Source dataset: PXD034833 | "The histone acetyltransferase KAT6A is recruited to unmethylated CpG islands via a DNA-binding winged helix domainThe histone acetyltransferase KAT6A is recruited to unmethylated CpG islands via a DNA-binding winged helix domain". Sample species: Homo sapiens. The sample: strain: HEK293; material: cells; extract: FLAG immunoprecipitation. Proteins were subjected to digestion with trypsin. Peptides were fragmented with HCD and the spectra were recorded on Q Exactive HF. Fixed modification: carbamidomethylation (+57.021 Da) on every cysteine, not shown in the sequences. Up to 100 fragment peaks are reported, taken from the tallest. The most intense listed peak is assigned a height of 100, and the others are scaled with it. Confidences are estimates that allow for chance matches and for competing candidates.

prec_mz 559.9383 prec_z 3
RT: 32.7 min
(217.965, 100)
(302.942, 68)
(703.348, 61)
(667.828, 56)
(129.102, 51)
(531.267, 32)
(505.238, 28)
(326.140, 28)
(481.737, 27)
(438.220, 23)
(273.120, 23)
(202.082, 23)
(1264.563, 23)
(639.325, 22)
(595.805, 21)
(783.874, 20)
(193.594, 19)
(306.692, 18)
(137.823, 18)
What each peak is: y13^2 (595.805), y14^2 (639.325), y15^2 (667.828), y16^2 (703.348), b3 (202.082), b4 (273.120), b5-18 (326.140)
Best hit: SGGAAGSAGGPPGRPN(deam)GGPR
Estimated confidence: 65%
Precursor neutral mass: 1676.793 Da